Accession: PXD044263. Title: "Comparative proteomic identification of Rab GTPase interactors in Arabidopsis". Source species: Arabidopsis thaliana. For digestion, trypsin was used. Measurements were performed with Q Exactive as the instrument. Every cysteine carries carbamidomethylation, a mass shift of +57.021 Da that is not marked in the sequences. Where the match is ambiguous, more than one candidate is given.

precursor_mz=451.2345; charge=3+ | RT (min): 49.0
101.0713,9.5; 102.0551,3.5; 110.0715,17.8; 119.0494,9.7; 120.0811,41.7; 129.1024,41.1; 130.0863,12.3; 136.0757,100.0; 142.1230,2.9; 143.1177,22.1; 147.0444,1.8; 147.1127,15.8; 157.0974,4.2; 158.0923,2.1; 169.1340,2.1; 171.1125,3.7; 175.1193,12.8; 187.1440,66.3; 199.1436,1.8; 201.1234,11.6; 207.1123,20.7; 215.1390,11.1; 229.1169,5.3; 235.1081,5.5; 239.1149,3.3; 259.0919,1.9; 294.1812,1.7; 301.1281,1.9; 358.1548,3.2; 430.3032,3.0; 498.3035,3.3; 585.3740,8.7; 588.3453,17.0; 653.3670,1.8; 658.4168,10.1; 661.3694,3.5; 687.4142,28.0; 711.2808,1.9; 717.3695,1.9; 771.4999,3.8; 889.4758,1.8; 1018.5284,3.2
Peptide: YAVEEVYHTLK
Reliability: 99%
Formula: C63H94N14O19 | Precursor error: -0.2 ppm | Matched intensity: 43% | Cleavages seen: 6 of 10 | Stretches of unproven order: Y1-A2, E5-V6, H8-L10
Assignments: immonium E = 102.06 | immonium H = 110.07 | y1-H2O+ = 129.10 | y1-NH3+ = 130.09 | immonium Y = 136.08 | y1+ = 147.11 | a2+ = 207.11 | b2+ = 235.11 | y4+ = 498.30 | y5+ = 661.37 | y7+ = 889.48 | y8+ = 1018.53